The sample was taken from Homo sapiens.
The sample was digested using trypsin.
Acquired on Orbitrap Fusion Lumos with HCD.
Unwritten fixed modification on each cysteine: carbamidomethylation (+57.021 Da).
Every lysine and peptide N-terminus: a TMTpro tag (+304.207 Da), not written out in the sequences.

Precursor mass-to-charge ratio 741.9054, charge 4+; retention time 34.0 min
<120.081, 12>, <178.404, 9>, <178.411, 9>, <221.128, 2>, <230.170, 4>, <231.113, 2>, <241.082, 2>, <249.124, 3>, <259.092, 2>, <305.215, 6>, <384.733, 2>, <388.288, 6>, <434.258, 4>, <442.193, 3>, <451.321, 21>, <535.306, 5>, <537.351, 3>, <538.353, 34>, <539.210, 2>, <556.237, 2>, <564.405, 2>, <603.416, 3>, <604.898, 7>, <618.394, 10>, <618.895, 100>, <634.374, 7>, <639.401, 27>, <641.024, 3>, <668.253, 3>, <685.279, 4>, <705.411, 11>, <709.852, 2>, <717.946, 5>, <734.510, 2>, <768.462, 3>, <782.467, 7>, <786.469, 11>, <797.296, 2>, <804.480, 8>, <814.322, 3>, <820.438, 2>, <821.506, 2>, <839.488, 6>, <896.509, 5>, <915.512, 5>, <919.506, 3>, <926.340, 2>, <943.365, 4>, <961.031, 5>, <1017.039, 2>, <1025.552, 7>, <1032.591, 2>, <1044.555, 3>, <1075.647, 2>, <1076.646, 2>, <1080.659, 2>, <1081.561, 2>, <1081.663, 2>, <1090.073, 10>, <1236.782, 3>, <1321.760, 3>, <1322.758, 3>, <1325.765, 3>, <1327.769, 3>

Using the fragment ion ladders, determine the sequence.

The 4+ precursor ion, m/z 741.9054, has neutral mass 2963.592 Da.

y ions: C-terminus first, starting mass water plus a proton (19.018):
y1 451.321: +432.303 = K(+304.21)
y2 538.353: +87.032 = S
y3 639.401: +101.048 = T
y4 786.469: +147.068 = F
y5 915.512: +129.043 = E
y6 1044.555: +129.043 = E
The gap from the last y ion to the whole peptide (MH+) is 1920.04, which corresponds to an unassigned stretch

b-ion ladder, read starting at the N-terminus, from a single proton (1.007):
b1 434.258: +433.251 = E with the terminal +304.21
b2 535.306: +101.048 = T
b3 634.374: +99.068 = V
b4 705.411: +71.037 = A
b5 804.480: +99.069 = V
b6 1236.782: +432.302 = K(+304.21)

Across the two ladders, b 1236.782 to the complement of y 1044.555: 684.27 = an unassigned stretch

These steps get as far as ETVAVK<gap 684.27>EEFTSK, leaving the gaps open.

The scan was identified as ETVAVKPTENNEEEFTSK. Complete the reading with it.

684.27 Da is PTENNE, whose residues add up to 684.271.
Total: 2963.591 Da calculated, 2963.592 Da from the precursor.

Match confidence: firm
Peaks accounted for:
mz,ion
120.081,Imm-F
221.128,int(FT-CO)
231.113,int(FT-H2O)
241.082,int(EE-H2O)
249.124,int(FT)
259.092,int(EE)
305.215,intact tag
384.733,y_4-H2O²⁺
434.258,b_1
442.193,int(PTEN)
451.321,y_1
535.306,b_2
538.353,y_2
556.237,int(PTENN)
603.416,int(AVK)
618.895,b_6²⁺
634.374,b_3
639.401,y_3
685.279,int(PTENNE)
705.411,b_4
717.946,b_8²⁺
768.462,y_4-H2O
782.467,b_9²⁺
786.469,y_4
804.480,b_5
839.488,b_10²⁺
896.509,b_11²⁺
915.512,y_5
961.031,b_12²⁺
1017.039,b_13-NH3²⁺
1025.552,b_13²⁺
1044.555,y_6
1081.561,b_14-NH3²⁺
1090.073,b_14²⁺
1236.782,b_6